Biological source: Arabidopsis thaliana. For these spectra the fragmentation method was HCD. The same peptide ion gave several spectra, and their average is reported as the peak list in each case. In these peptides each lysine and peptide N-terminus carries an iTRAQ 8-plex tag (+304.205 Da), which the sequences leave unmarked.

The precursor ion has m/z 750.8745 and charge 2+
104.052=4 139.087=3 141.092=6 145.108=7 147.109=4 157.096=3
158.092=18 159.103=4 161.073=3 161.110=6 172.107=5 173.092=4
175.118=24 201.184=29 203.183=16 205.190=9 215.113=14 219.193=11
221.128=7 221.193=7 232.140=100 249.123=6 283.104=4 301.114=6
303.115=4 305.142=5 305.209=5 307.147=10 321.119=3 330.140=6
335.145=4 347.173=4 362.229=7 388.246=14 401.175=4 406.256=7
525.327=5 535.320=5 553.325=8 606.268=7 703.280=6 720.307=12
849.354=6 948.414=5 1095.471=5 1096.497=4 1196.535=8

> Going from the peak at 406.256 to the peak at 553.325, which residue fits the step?
Gap of 147.069 observed, consistent with residue mass 147.068 for phenylalanine (F).

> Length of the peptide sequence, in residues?
Length: 11 residues.

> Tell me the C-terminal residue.
R, arginine.

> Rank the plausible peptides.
{"TFVENGMADGR": 0.99}

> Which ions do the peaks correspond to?
232.140 [y2]; 175.118 [y1]; 158.092 [y1-NH3]; 215.113 [y2-NH3]; 720.307 [y7]; 553.325 [b2]; 406.256 [b1]; 606.268 [y6]; 849.354 [y8]; 330.140 [y3-NH3]; 703.280 [y7-NH3]; 301.114 [internal ENG]; 1095.471 [y10]; 948.414 [y9]; 535.320 [b2-H2O]; 305.209 [tag ion]; 525.327 [a2]; 303.115 [internal NGM]; 283.104 [internal ENG-H2O]; 347.173 [y3]; 104.052 [immonium M]; 401.175 [y4-NH3]

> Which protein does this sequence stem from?
Monodehydroascorbate reductase, chloroplastic/mitochondrial (MDAR5, P92947), residues 78 to 88.